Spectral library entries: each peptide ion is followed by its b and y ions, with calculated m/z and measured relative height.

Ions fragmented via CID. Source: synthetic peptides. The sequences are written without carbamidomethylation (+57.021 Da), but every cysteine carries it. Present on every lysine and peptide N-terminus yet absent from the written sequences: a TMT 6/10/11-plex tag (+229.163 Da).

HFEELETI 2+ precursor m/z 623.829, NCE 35
233.150:9.0 y2
362.192:2.0 y3
367.229:1.0 b1
386.695:6.0 b4^2
443.237:13.0 b5^2
475.276:1.0 y4
507.758:39.0 b6^2
514.298:2.0 b2
558.282:100.0 b7^2
643.340:4.0 b3
772.383:9.0 b4
885.467:14.0 b5
1014.509:27.0 b6

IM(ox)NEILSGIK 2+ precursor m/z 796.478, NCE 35
343.254:33.3 b1
376.276:100.0 y1
546.381:66.7 y3
633.413:100.0 y4
733.375:33.3 b4
746.497:66.7 y5
846.459:33.3 b5
859.581:66.7 y6
959.543:33.3 b6
1216.681:33.3 b9
1249.702:33.3 y9

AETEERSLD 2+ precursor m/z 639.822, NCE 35
245.635:1.0 y4^2
247.129:2.0 y2
301.207:13.0 b1
334.161:2.0 y3
374.677:2.0 y6^2
425.201:1.0 y7^2
430.250:23.0 b2
473.246:44.0 b6^2
489.722:6.0 y8^2
490.262:23.0 y4
516.762:30.0 b7^2
531.298:15.0 b3
573.304:100.0 b8^2
619.305:80.0 y5
660.340:63.0 b4
748.347:4.0 y6
789.383:30.0 b5
849.395:20.0 y7
978.437:8.0 y8
1032.516:3.0 b7

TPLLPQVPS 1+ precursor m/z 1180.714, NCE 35
331.218:1.0 b1
527.282:4.0 y5
541.355:15.0 b3
640.366:1.0 y6
654.439:69.0 b4
751.492:1.0 b5
850.503:10.0 y8
879.550:18.0 b6
978.619:100.0 b7
1075.671:2.0 b8

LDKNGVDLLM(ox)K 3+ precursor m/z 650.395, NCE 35
376.276:5.6 y1
458.281:11.1 b2
523.311:5.6 y2
543.340:16.7 b6^2
600.853:100.0 b7^2
636.395:11.1 y3
657.395:11.1 b8^2
713.937:16.7 b9^2
746.452:16.7 y9^2
749.479:16.7 y4
864.506:11.1 y5

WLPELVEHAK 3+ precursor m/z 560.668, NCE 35
188.642:1.0 y1^2
292.690:52.0 y3^2
357.211:13.0 y4^2
376.276:70.0 y1
406.745:8.0 y5^2
416.250:4.0 b1
447.313:100.0 y2
463.287:30.0 y6^2
527.808:2.0 y7^2
529.334:23.0 b2
576.335:7.0 y8^2
584.372:54.0 y3
617.345:61.0 b8^2
626.386:1.0 b3
632.877:7.0 y9^2
652.864:28.0 b9^2
713.414:29.0 y4
755.429:53.0 b4
812.483:5.0 y5
868.513:49.0 b5
967.581:23.0 b6
1096.624:39.0 b7